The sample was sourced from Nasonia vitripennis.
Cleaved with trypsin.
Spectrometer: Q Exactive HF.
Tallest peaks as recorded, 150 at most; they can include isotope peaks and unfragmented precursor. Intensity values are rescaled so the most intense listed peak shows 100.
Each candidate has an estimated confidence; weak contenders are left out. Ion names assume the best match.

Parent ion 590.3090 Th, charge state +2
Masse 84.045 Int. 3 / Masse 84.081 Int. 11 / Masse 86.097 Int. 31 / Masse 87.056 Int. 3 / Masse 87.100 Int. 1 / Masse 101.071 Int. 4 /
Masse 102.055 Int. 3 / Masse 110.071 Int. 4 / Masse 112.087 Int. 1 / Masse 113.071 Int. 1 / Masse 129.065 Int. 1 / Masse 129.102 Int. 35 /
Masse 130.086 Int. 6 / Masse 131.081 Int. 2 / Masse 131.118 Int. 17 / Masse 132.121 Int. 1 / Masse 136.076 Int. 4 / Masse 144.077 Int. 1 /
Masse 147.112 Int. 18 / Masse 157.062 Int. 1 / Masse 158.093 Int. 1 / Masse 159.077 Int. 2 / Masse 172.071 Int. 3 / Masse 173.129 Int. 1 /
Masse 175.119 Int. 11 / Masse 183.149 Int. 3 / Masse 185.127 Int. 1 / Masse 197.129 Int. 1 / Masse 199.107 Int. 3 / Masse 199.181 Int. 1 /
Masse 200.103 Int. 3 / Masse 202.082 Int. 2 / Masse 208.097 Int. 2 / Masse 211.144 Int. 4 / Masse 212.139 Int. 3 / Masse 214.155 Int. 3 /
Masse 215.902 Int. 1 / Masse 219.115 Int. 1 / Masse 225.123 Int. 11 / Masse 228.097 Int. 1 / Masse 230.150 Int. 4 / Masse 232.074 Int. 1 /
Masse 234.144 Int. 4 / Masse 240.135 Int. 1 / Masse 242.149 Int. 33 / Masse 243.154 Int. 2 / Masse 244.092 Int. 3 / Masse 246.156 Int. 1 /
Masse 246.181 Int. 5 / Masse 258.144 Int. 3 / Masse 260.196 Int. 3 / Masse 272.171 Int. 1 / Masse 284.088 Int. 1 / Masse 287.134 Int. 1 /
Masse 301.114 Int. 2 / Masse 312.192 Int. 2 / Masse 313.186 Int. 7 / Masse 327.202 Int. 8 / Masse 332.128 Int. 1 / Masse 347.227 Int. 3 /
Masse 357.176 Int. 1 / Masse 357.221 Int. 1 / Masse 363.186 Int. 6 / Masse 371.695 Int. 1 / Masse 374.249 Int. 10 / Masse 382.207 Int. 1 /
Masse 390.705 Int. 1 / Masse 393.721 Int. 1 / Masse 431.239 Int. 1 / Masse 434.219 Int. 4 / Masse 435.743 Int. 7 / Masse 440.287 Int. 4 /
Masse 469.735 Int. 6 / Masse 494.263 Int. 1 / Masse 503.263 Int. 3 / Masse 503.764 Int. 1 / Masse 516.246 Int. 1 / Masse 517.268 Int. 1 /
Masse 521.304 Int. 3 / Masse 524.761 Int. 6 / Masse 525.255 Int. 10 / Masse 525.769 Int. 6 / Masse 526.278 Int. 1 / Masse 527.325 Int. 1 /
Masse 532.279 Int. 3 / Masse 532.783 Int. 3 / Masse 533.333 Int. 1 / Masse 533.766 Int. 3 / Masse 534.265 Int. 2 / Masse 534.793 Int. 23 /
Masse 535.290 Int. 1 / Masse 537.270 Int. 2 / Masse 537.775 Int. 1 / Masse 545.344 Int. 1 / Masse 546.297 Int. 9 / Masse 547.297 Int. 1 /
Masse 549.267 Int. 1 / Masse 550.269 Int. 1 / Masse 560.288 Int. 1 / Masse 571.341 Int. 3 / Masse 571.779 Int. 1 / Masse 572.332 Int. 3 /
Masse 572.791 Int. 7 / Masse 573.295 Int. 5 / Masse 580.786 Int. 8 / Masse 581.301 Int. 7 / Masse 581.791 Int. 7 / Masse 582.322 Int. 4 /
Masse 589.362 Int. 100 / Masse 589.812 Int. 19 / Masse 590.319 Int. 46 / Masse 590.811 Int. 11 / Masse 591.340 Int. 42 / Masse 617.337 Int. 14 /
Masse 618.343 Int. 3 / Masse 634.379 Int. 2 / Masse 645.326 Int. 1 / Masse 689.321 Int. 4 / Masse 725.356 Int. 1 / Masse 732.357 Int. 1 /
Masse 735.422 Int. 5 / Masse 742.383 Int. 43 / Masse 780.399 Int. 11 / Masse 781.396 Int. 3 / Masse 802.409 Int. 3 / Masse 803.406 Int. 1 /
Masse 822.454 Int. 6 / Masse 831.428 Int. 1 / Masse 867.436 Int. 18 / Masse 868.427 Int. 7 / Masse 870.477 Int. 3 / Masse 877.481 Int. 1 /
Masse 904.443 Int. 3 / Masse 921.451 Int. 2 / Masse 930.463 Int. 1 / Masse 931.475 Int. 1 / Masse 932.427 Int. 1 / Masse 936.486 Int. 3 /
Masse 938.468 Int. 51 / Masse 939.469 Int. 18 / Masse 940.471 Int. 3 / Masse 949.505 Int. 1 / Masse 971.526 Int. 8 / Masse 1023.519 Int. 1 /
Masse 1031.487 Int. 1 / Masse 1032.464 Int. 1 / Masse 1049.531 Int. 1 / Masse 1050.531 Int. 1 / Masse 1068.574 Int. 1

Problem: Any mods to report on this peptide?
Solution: No, none to report.

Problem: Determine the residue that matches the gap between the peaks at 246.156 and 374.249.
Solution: The residue mass of lysine (K) is 128.095, which matches the gap of 128.093.

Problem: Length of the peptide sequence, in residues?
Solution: Number of residues: 11.

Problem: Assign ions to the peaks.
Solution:
* 175.119 = y1
* 246.156 = y2
* 374.249 = y3
* 546.297 = y5
* 617.337 = y6
* 780.399 = y7
* 390.705 = y7^2
* 867.436 = y8
* 434.219 = y8^2
* 938.468 = y9
* 469.735 = y9^2
* 533.766 = y10^2
* 242.149 = b2
* 313.186 = b3
* 158.093 = y1-17
* 357.221 = y3-17
* 921.451 = y9-17
* 524.761 = y10-18^2
* 525.255 = y10-17^2
* 225.123 = b2-17
* 382.207 = b4-18
* 214.155 = a2
* 581.301 = precursor-18^2
* 129.065 = AG internal
* 131.081 = AS-28 internal
* 159.077 = AS internal
* 200.103 = QA internal
* 244.092 = AGD internal
* 287.134 = QAS internal
* 84.045 = immonium Q-17
* 84.081 = immonium K-17
* 86.097 = immonium L/I
* 101.071 = immonium Q
* 112.087 = immonium R-17
* 136.076 = immonium Y
* 87.100 = immonium L/I M+1
* 243.154 = b2 M+1
* 534.265 = y10^2 M+1
* 547.297 = y5 M+1
* 618.343 = y6 M+1
* 781.396 = y7 M+1
* 939.469 = y9 M+1
* 940.471 = y9 M+2

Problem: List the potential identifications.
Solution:
#1 LQASYAGDKAR [0.99]

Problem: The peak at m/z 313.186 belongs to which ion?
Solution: m/z 313.186 is assigned as b3, that is, the first 3 residues (LQA), charge 1+.

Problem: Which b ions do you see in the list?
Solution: b2 and b3.

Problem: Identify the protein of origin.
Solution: Spectrin beta chain (A0A7M7QIP2), residues 1869 to 1879; the same sequence is also encoded elsewhere (other genes: 8).

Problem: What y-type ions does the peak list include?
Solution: y1, y2, y3, y5, y6, y7, y8, y9 and y10.